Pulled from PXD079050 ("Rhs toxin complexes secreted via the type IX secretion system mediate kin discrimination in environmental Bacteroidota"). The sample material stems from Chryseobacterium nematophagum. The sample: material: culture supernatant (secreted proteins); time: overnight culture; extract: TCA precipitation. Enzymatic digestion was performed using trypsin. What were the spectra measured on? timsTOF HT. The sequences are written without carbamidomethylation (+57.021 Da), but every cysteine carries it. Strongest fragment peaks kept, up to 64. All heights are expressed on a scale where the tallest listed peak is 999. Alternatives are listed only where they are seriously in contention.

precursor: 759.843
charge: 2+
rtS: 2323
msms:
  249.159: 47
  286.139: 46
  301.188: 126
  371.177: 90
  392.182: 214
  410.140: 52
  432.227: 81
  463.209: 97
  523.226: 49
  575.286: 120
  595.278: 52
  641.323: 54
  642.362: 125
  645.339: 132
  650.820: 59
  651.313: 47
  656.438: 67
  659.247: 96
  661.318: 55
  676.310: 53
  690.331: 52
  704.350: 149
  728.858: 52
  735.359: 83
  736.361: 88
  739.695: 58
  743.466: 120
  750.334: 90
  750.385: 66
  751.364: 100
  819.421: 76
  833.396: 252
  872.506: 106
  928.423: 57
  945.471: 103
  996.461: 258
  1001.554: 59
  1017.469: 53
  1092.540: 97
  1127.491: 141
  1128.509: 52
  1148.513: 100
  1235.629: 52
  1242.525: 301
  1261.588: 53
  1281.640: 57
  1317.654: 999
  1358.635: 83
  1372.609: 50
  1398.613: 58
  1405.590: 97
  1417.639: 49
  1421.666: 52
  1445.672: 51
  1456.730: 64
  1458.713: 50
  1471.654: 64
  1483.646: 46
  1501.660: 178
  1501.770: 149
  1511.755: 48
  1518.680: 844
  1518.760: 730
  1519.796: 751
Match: IYDMYEQICGAR (firm, 99%)
Explained intensity: 28% | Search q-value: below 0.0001 | Organism: Chryseobacterium nematophagum
Fragment ions:
  249.16 a2
  392.18 b3
  463.21 y4
  523.23 b4
  704.35 y6
  833.40 y7
  996.46 y8
  1127.49 y9
  1242.53 y10
  1405.59 y11
  1518.68 prec